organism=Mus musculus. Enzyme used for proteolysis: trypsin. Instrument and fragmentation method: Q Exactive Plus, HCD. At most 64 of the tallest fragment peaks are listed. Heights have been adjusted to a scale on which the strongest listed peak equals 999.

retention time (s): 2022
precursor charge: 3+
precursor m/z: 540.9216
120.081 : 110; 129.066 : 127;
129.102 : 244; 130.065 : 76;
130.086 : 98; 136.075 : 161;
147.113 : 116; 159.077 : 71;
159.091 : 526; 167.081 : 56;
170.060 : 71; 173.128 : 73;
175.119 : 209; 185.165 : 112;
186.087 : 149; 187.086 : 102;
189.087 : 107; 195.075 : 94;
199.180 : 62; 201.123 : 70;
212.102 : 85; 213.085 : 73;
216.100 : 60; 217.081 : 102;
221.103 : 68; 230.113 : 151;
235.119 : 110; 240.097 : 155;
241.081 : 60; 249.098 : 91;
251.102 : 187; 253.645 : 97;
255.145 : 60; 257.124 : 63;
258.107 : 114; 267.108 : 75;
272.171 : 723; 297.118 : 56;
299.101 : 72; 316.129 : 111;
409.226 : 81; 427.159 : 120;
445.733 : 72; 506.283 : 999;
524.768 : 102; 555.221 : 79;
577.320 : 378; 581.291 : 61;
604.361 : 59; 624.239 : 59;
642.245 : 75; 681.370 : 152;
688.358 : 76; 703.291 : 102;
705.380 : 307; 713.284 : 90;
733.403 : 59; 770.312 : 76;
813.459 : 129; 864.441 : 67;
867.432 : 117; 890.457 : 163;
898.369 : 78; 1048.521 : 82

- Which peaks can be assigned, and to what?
  - 506.283: y4
- 272.171: y2
- 159.091: W immonium
- 577.320: y5
- 705.380: y6
- 175.119: y1
- 890.457: y8
- 240.097: b2-18
- 230.113: a2
- 186.087: internal GQ
- 129.066: internal AG
- 427.159: b3-17
- 258.107: b2
- 316.129: internal EW
- 235.119: internal PH
- 189.087: internal ES-28
- 524.768: y10^2
- 217.081: internal ES
- 253.645: y4^2
- 713.284: b6-18
- 1048.521: y10
- 409.226: y3
- 555.221: b4-18
- 898.369: b8-18
- 770.312: b7-18
- 642.245: b5-18
- 445.733: y8^2
- 159.077: internal SA
- 257.124: internal QQ
- 216.100: internal SAG
- 255.145: y2-17
- 241.081: b2-17

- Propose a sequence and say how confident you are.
  QEWESAGQQAPHPR
Assignment confidence: 0.99
Not ruled out: n/a

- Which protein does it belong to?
  Drebrin-like protein (Dbnl, Q62418), residues 253 to 266.